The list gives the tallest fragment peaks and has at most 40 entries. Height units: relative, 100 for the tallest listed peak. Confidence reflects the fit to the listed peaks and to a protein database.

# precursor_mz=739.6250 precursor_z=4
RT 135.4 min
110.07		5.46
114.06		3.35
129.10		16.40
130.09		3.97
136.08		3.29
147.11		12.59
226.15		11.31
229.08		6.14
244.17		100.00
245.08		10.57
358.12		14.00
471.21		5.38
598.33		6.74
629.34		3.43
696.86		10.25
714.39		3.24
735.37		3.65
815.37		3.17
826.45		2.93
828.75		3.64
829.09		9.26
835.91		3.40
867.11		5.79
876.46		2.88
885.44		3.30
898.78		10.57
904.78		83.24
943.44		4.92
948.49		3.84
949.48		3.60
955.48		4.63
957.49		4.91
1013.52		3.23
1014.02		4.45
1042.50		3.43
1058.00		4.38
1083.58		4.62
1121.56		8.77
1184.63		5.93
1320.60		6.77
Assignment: (ac)-ADELSEKQVYDAHTKEIDLVNRDPK
Confidence: 99%
PTMs: acetylation on the N-terminus
Theoretical neutral mass: 2954.4621 Da
Share of listed intensity explained: 79%
Taxon: Homo sapiens
Neutral mass: 2954.471 Da
Stretches of unproven order: S5-K7, Y10-D11, A12-H13, T14-D18, L19-V20, N21-D23
Fragment assignments:
110.07		5.46 "H immonium"
114.06		3.35 "b1"
129.10		16.40 "y1-H2O"
130.09		3.97 "y1-NH3"
136.08		3.29 "Y immonium"
147.11		12.59 "y1"
226.15		11.31 "y2-H2O"
229.08		6.14 "b2"
244.17		100.00 "y2"
245.08		10.57 "int. DE"
358.12		14.00 "b3"
471.21		5.38 "b4"
598.33		6.74 "n/a"
629.34		3.43 "y5"
696.86		10.25 "n/a"
714.39		3.24 "y12 2+"
735.37		3.65 "prec-NH3 4+"
815.37		3.17 "b7"
826.45		2.93 "n/a"
828.75		3.64 "n/a"
829.09		9.26 "y21 3+"
835.91		3.40 "n/a"
867.11		5.79 "n/a"
876.46		2.88 "n/a"
885.44		3.30 "n/a"
898.78		10.57 "n/a"
904.78		83.24 "b23 3+"
943.44		4.92 "b8"
948.49		3.84 "y16-H2O 2+"
949.48		3.60 "n/a"
955.48		4.63 "n/a"
957.49		4.91 "y16 2+"
1013.52		3.23 "n/a"
1014.02		4.45 "n/a"
1042.50		3.43 "b9"
1058.00		4.38 "b18 2+"
1083.58		4.62 "n/a"
1121.56		8.77 "n/a"
1184.63		5.93 "n/a"
1320.60		6.77 "b11"

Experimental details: Sample source (organism): Homo sapiens. The sample: strain: HCC1143; material: cells; extract: HLA class I bound peptides (immunoprecipitation); method: Q Exactive. The fragments were produced by HCD.